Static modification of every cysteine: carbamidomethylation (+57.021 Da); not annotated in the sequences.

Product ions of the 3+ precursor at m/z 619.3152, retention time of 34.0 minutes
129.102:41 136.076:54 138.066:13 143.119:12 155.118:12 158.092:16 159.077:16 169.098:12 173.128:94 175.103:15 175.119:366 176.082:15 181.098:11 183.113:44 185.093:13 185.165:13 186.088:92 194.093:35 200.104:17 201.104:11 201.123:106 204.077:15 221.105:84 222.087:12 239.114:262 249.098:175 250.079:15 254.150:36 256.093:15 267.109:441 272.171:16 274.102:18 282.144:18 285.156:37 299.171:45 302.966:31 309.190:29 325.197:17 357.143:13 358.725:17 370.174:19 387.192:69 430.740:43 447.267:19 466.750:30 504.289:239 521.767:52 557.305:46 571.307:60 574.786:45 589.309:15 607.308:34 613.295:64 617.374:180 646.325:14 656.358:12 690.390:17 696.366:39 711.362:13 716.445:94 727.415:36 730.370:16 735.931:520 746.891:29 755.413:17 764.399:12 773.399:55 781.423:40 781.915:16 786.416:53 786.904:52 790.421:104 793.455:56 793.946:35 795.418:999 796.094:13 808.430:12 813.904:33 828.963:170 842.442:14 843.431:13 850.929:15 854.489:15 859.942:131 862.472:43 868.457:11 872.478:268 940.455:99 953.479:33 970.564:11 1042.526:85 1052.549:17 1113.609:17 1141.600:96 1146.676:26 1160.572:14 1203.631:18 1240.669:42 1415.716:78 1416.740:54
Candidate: HEPTTLTTDRFGIPDR [firm, 99%]
Elemental formula: C80H126N24O27 | Calculated monoisotopic mass: 1854.9224 Da | Intensity explained: 40% | Cleavages seen: 7 of 15 | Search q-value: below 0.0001 | Protein: Tyrosinase (Monophenol monooxygenase) (FRAAL0531, Q0RT95) | Neutral mass: 1854.924 Da | Order not fixed by the main ion series: T5-D9, R10-F11, G12-D15
Peak annotations:
795.418,y14++
267.109,b2
175.119,y1
239.114,a2
249.098,b2-H2O
859.942,y15++
786.416,y14-H2O++
786.904,y14-NH3++
557.305,y5
430.740,y7++
696.366,y12++
746.891,y13++
370.174,y3-NH3
158.092,y1-NH3
850.929,y15-H2O++
1160.572,y10-NH3

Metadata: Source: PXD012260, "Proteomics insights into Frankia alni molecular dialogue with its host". organism=Frankia alni ACN14a. The sample: strain: ACN14a. Digestion enzyme: trypsin. Instrument = Q Exactive.